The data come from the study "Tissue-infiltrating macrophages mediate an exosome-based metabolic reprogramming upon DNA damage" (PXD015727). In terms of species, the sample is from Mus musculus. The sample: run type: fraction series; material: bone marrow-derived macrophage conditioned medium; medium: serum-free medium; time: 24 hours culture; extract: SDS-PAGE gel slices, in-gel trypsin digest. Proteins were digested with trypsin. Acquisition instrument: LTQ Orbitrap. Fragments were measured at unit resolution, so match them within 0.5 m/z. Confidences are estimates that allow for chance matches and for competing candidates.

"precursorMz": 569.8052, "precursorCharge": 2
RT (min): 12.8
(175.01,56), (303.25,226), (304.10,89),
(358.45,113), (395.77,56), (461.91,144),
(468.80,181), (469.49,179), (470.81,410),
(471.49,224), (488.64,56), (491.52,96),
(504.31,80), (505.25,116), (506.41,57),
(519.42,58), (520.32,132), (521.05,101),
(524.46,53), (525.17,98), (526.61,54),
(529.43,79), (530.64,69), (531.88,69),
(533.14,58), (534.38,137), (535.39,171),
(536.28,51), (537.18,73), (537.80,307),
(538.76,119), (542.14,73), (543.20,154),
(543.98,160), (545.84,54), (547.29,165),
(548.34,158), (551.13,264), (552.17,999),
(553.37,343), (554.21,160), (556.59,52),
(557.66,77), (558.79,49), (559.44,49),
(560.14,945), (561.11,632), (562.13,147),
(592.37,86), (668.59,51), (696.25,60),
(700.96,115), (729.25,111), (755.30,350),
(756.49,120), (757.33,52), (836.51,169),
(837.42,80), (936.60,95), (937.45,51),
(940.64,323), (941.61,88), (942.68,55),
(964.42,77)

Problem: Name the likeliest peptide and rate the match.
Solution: VVGKYC(cam)EKR
Probability: 99%

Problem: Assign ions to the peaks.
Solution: 175.01 (y1); 303.25 (y2); 470.81 (y7++); 519.42 (a5); 520.32 (y8++); 529.43 (b5-H2O); 547.29 (b5); 592.37 (y4); 755.30 (y5); 756.49 (y5 isotope); 836.51 (b7); 837.42 (b7 isotope); 940.64 (y7); 941.61 (y7 isotope); 964.42 (b8)